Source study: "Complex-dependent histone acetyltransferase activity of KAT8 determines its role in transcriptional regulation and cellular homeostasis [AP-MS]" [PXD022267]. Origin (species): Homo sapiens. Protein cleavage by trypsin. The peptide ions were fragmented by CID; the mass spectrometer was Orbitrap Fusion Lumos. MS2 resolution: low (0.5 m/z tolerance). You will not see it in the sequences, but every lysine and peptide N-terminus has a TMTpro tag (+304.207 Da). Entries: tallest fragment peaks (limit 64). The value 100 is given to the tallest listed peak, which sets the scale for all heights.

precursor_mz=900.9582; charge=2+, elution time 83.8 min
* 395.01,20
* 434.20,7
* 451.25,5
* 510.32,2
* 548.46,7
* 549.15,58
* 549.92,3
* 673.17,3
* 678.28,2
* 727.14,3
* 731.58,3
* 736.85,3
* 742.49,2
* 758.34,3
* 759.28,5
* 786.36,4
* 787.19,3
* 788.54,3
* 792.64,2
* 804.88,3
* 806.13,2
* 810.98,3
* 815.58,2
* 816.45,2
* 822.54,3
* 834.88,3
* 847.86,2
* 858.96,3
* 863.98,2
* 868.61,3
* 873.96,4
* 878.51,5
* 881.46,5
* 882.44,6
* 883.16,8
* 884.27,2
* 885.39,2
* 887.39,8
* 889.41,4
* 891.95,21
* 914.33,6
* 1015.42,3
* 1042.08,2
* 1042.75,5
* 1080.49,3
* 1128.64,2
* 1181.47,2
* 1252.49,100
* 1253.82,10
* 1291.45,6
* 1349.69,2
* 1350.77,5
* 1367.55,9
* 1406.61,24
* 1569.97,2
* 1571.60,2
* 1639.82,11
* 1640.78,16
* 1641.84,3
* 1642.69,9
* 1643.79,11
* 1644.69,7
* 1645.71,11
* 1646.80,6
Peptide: EDPIGAGALYDYGR
Probability: 0.99
Modifications: only the fixed ones | Chemical formula: C74[13C]7H122N18[15N]2O26 | Calculated mass: 1799.9015 Da | Mass error: +0.2 ppm | Source protein: NADH-ubiquinone oxidoreductase chain 6 (MT-ND6, P03923) | Protein positions: 137-150 | Measured neutral mass: 1799.902 Da | Order not fixed by the main ion series: P3-I4, G5-A6, G7-A8, Y12-R14
Peak identities:
- 395.01: y3
- 434.20: b1
- 549.15: b2
- 673.17: y5
- 759.28: b4
- 786.36: y6
- 887.39: b6
- 891.95: parent-H2O++
- 914.33: y8
- 1015.42: b8
- 1128.64: b9
- 1252.49: y12
- 1291.45: b10
- 1367.55: y13
- 1406.61: b11